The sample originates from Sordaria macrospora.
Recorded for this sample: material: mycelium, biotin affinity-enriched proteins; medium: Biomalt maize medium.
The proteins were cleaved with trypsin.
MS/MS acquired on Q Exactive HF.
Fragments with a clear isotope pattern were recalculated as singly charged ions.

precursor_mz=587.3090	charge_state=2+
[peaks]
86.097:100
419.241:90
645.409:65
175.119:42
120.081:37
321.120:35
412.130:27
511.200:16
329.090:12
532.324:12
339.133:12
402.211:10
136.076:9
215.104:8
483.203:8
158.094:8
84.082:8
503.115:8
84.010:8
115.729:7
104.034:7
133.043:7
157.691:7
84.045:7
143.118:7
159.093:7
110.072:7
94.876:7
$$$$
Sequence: [-17.0265]-QGC[+57.0215]TVIIPFR
Chance of being right: 99%
Modifications: cyclisation to pyroglutamate on the N-terminus and carbamidomethylation on C3
Elemental formula: C53H84N14O14S
Error: +1.9 ppm
Matched intensity: 75%
Cleavages seen: 5 of 9
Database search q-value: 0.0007
Source protein: NmrA-like domain-containing protein (SMACR_03511, A0A8S8ZJ96)
Location: 74-83
Protein's organism: Sordaria macrospora
Measured neutral mass: 1172.603 Da
Ion assignments: y1 = 175.12, y3 = 419.24, y4 = 532.32, y5 = 645.41, b3 = 329.09, y1-NH3 = 158.09, y3-NH3 = 402.21, b4-H2O = 412.13, b5-H2O = 511.20, a1 = 84.05, Imm-L/I = 86.10, Imm-F = 120.08, Imm-C(cam) = 133.04